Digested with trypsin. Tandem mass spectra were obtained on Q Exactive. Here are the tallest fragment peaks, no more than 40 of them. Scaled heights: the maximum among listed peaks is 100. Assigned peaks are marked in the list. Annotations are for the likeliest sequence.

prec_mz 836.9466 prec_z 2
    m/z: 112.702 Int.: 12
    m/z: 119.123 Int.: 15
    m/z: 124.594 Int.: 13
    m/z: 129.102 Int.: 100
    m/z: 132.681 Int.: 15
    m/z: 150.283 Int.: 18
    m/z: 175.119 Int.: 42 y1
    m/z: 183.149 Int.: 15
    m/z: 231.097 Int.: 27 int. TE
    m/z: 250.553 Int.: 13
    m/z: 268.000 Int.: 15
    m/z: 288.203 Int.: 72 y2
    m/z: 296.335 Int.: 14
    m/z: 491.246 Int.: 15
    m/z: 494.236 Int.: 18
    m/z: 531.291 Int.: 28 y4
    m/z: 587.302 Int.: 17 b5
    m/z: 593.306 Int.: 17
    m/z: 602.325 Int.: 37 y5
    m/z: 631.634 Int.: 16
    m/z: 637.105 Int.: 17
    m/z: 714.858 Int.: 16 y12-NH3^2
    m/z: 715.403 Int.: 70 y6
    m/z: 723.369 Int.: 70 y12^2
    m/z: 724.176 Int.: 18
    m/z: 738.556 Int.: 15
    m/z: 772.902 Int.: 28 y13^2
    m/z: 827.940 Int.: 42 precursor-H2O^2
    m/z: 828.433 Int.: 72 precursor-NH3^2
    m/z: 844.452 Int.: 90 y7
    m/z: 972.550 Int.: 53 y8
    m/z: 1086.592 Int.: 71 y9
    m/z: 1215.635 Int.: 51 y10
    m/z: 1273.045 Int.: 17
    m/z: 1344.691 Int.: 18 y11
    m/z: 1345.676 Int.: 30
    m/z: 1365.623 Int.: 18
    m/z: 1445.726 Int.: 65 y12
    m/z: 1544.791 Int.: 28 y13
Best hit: KVTEENKELANELR
Confidence: very strong
Matched intensity: 69%
Bonds covered: 12 of 13
Measured neutral mass: 1671.879 Da